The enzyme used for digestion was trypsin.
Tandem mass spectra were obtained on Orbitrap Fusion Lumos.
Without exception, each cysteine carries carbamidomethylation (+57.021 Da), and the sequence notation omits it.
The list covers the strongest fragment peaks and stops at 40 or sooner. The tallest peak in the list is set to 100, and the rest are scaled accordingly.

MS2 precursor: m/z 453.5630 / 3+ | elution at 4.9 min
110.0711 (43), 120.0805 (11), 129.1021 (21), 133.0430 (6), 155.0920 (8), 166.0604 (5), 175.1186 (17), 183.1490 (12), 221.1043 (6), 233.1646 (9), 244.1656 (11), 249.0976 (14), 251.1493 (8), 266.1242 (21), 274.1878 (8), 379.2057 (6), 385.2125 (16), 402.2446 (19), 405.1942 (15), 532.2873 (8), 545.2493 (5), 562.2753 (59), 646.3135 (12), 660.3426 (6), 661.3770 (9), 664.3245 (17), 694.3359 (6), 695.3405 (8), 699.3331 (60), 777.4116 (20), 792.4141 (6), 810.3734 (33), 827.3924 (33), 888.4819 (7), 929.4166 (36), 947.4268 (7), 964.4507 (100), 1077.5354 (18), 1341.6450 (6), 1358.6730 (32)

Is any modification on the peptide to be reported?
Yes. What should be reported: cyclisation to pyroglutamate on the N-terminus.

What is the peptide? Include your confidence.
1. [Gln->pyro-Glu]-QGLIHQHCQVR (very strong, 99%)

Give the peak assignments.
175.1186 y1
274.1878 y2
402.2446 y3
562.2753 y4
699.3331 y5
827.3924 y6
964.4507 y7
1077.5354 y8
532.2873 b5
660.3426 b6
545.2493 y4-NH3
810.3734 y6-NH3
947.4268 y7-NH3
1358.6730 precursor
251.1493 internal IH
266.1242 internal HQ
379.2057 internal IHQ
110.0711 imm H
133.0430 imm C(cam)